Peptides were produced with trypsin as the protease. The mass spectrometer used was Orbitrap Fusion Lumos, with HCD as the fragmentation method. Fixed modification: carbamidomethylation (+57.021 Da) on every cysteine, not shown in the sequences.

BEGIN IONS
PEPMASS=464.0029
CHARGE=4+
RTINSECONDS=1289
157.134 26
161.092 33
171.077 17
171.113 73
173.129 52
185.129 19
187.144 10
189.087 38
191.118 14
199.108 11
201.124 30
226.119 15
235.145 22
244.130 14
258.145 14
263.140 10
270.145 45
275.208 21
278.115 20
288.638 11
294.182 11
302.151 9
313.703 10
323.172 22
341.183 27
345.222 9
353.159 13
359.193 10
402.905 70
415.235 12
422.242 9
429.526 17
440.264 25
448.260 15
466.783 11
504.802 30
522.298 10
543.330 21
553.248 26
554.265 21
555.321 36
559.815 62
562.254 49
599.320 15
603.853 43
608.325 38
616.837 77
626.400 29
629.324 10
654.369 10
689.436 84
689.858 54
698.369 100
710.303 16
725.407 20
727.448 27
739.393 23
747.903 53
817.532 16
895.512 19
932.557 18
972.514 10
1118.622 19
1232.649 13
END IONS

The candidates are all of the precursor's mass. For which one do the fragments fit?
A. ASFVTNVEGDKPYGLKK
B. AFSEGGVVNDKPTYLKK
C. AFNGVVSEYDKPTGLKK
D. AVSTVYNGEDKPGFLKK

Choose D, AVSTVYNGEDKPGFLKK. The counts of b and y ions that match are 1 for A, 1 for B, 1 for C and 14 for D.

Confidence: 99%
Identified fragments: internal ST-CO (161.092), internal ST-H2O (171.077), b2 (171.113), internal TV-CO (173.129), internal ST (189.087), internal TV (201.124), internal VY-CO (235.145), internal DK (244.130), b3 (258.145), internal VY (263.140), y2 (275.208), internal YN (278.115), internal PGF (302.151), b4-H2O (341.183), y6++ (345.222), b4 (359.193), internal PGFL (415.235), y8++ (466.783), y9-H2O++ (522.298), internal PGFLK (543.330), y10++ (559.815), y11-NH3++ (608.325), y11++ (616.837), y6 (689.436), y12-NH3++ (689.858), y12++ (698.369), y13-NH3++ (739.393), y13++ (747.903), y7 (817.532), y8 (932.557), y10 (1118.622)